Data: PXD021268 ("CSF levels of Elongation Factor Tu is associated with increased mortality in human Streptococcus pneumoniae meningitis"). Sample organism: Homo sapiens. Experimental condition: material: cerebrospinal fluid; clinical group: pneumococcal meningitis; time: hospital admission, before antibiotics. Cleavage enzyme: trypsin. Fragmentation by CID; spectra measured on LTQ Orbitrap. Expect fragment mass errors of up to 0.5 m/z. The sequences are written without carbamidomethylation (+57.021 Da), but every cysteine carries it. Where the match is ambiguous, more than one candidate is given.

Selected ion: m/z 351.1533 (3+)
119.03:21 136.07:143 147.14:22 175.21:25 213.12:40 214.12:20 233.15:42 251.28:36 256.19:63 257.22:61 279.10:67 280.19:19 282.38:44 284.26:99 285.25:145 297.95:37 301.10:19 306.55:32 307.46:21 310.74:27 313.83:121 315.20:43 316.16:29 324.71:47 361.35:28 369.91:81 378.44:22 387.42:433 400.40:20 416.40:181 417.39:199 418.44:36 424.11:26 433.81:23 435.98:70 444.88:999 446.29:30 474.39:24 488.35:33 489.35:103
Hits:
- YDFHGAWR, very high
Molecular formula: C50H62N14O12
Precursor mass error: -27.6 ppm
Observed mass: 1050.438 Da
Peptide ends: one end was not made by the enzyme
Labelled peaks:
119.03 21 unassigned
136.07 143 imm(Y)
147.14 22 unassigned
175.21 25 y1
213.12 40 unassigned
214.12 20 unassigned
233.15 42 unassigned
251.28 36 unassigned
256.19 63 unassigned
257.22 61 unassigned
279.10 67 b2
280.19 19 unassigned
282.38 44 unassigned
284.26 99 unassigned
285.25 145 unassigned
297.95 37 unassigned
301.10 19 unassigned
306.55 32 unassigned
307.46 21 unassigned
310.74 27 unassigned
313.83 121 y5++
315.20 43 unassigned
316.16 29 unassigned
324.71 47 unassigned
361.35 28 y2
369.91 81 unassigned
378.44 22 unassigned
387.42 433 y6++
400.40 20 unassigned
416.40 181 unassigned
417.39 199 unassigned
418.44 36 unassigned
424.11 26 unassigned
433.81 23 unassigned
435.98 70 unassigned
444.88 999 y7++
446.29 30 unassigned
474.39 24 unassigned
488.35 33 unassigned
489.35 103 y4